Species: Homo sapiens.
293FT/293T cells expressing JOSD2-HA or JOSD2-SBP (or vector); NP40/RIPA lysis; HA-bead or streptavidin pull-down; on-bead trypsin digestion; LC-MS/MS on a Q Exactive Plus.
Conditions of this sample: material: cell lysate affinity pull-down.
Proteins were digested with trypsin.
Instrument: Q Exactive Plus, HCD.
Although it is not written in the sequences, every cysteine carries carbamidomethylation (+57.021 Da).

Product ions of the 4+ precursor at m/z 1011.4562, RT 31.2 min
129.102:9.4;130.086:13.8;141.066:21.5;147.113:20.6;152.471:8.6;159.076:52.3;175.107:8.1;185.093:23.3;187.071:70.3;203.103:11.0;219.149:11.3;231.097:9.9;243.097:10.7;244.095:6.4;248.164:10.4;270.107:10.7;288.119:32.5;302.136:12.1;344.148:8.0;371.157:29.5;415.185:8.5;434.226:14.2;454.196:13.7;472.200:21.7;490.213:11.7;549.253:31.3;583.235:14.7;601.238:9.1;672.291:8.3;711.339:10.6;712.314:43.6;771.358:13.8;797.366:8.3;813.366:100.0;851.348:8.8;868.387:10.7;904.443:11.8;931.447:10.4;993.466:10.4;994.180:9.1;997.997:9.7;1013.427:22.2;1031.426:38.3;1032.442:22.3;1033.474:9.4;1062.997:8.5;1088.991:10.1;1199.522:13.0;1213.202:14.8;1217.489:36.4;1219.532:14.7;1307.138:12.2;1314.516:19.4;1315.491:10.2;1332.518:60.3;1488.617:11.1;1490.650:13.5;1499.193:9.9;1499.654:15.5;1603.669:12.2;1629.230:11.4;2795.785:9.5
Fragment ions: y1 at 147.11; y2 at 248.16; y4 at 434.23; y5 at 549.25; y6 at 712.31; y7 at 813.37; y8 at 1031.43; y10 at 1217.49; y11 at 1332.52; y13 at 1488.62; y26(2+) at 1499.19; b2 at 187.07; b3 at 288.12; b5 at 490.21; b26(3+) at 904.44; y1-H2O at 129.10; y1-NH3 at 130.09; y8-H2O at 1013.43; y11-H2O at 1314.52; y11-NH3 at 1315.49; y26-NH3(2+) at 1490.65; b3-H2O at 270.11; b4-H2O at 371.16; b5-H2O at 472.20; b6-H2O at 601.24; b7-H2O at 672.29; b8-H2O at 771.36; a2 at 159.08; int(TT-CO) at 175.11; int(TT-H2O) at 185.09; int(TT) at 203.10; int(ET) at 231.10; int(TEA) at 302.14; int(EAVD) at 415.19
Match: GETTTEAVDAATAEKVFKQYANDNGVDGEW(+31.99)TYDDATK
Estimated confidence: low
Runners-up: none
Measured neutral mass: 4041.796 Da